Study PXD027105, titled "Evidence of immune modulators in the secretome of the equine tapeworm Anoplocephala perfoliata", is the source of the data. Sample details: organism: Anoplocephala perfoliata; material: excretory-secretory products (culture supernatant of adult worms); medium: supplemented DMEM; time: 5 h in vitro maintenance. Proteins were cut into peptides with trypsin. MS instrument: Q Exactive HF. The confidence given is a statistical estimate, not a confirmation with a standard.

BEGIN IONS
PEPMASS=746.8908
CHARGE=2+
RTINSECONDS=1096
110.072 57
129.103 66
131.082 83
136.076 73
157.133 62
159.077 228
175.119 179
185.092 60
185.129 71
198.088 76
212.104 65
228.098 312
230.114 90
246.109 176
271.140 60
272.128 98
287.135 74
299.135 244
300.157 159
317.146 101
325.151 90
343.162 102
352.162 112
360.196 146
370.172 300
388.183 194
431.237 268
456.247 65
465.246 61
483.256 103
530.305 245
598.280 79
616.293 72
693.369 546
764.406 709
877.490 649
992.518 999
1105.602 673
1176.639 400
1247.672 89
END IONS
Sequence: TGSAALDLAYVAANR
Posterior probability: 0.99
Alternative assignments: none in contention
PTMs: none | Monoisotopic mass: 1491.7682 Da | Matched intensity: 90% | Bonds covered: 12 of 14 | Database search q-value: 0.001 | Measured neutral mass: 1491.767 Da | Order not shown by the fragments: T1-G2, A13-N14
Ions assigned: a2 = 131.082 | imm. Y = 136.076 | int(AL-28) = 157.133 | b2 = 159.077 | y1 = 175.119 | int(AL) = 185.129 | int(SAA-18) = 212.104 | b3-18 = 228.098 | int(SAA) = 230.114 | b3 = 246.109 | int(GSAA) = 287.135 | b4-18 = 299.135 | int(ALD) = 300.157 | b4 = 317.146 | y3 = 360.196 | b5-18 = 370.172 | b5 = 388.183 | y4 = 431.237 | b6-18 = 483.256 | y5 = 530.305 | b7-18 = 598.280 | b7 = 616.293 | y6 = 693.369 | y7 = 764.406 | y8 = 877.490 | y9 = 992.518 | y10 = 1105.602 | y11 = 1176.639 | y12 = 1247.672